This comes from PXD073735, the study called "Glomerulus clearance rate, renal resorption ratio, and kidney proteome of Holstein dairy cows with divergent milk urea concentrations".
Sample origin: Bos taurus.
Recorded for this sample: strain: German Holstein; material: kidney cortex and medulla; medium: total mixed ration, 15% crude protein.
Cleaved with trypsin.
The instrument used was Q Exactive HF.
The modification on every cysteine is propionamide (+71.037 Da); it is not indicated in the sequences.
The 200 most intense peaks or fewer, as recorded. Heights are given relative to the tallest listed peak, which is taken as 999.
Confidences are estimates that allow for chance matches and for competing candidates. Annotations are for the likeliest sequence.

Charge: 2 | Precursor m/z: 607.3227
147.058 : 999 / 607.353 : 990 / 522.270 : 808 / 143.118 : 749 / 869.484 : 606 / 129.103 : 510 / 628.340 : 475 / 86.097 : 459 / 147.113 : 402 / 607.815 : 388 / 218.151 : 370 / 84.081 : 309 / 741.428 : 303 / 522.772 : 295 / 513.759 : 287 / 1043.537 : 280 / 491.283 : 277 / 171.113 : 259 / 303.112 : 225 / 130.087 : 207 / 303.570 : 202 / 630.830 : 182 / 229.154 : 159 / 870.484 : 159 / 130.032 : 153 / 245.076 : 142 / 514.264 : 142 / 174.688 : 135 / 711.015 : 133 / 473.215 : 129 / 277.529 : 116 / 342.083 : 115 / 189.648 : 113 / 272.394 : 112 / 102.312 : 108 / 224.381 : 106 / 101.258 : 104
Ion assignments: y1 +K 147.113, y2 +A 218.151, y5 +SSV 491.283, y6 +H 628.340, y7 +I 741.428, y9 +GA 869.484, y10 +C 1043.537, y10 2+ 522.270, b2 +GL 171.113, b5 +CGA 473.215, y1-H2O 129.103, y1-NH3 130.087, y10-NH3 2+ 513.759, a2 143.118, internal-CGA 303.112, immonium K-NH3 84.081, immonium L/I 86.097, y10-NH3 2+ iso1 514.264, y10 2+ iso1 522.772, y9 iso1 870.484
Likeliest peptide: GLCGAIHSSVAK - almost certain
PTMs: only the fixed ones
Formula: C51H88N16O16S
Calculated monoisotopic mass: 1212.6285 Da
Error: +1.9 ppm
Intensity explained: 63%
Bonds covered: 7 of 11
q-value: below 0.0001
Protein: ATP synthase F(1) complex subunit gamma, mitochondrial (ATP5F1C, P05631)
Protein positions: 101-112
Taxon: Bos taurus
Stretches of unproven order: G1-L2, G4-A5, S8-V10